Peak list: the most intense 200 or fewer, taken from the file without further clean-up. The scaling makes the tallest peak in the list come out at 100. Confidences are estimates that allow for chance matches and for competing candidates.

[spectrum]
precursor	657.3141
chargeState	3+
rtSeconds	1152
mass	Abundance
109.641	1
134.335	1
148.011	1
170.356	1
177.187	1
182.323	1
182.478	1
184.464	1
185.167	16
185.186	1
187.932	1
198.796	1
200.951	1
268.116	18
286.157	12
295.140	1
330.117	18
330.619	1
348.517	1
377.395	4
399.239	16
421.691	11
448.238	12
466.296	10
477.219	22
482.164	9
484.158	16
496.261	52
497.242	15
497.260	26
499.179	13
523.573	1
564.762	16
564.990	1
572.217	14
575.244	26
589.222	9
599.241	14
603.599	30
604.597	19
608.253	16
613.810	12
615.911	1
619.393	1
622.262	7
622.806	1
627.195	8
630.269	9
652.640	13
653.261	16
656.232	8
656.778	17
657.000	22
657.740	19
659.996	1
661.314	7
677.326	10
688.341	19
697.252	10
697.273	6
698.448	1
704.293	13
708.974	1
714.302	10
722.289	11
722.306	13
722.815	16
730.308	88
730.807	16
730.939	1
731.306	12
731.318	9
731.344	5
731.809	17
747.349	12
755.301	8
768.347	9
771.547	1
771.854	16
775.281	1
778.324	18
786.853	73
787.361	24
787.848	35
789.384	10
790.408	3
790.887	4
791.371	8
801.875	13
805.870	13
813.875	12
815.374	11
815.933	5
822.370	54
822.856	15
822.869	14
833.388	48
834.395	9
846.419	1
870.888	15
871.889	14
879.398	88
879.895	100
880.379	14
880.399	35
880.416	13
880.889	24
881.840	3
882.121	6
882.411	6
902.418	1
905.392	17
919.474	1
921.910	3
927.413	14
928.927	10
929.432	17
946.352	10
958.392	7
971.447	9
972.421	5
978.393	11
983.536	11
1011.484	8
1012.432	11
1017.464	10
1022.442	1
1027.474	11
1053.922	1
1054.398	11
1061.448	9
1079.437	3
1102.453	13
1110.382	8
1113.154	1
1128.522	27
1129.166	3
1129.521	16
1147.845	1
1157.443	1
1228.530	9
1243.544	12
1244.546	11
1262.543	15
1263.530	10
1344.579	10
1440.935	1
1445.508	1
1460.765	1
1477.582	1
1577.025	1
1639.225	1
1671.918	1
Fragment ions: 496.261 is y4, 833.388 is y7 +SSY, 1027.474 is y9 +GH, 1128.522 is y10 +T, 564.762 is y10++, 1243.544 is y11 +D, 730.308 is y13++ +SE, 786.853 is y14++ +L, 822.370 is y15++ +A, 879.398 is y16++ +N, 928.927 is y17++ +V, 815.374 is y7-H2O, 477.219 is y8-NH3++, 870.888 is y16-NH3++, 185.167 is a2, 497.260 is y4 13C, 730.807 is y13++ 13C, 731.306 is y13++ 13C2, 731.809 is y13++ 13C3, 787.361 is y14++ 13C, 822.869 is y15++ 13C, 834.395 is y7 13C, 879.895 is y16++ 13C, 880.399 is y16++ 13C2, 929.432 is y17++ 13C, 1129.521 is y10 13C, 1244.546 is y11 13C
Best candidate: LVNALSEDTGHSSYPSHR (confident)
PTMs: none; Calculated monoisotopic mass: 1968.9290 Da; Bond coverage: 10 of 17; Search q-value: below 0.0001; From protein: Chemerin-like receptor 1 (CMKLR1, Q99788); Residues whose order the peaks leave open: S6-E7, G10-H11, S12-Y14, P15-R18

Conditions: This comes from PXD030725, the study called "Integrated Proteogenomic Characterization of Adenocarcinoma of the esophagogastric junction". Sample source (organism): Homo sapiens. Conditions of this sample: material: esophagogastric junction tissue. Cleavage enzyme: trypsin. The spectra were recorded on autoflex.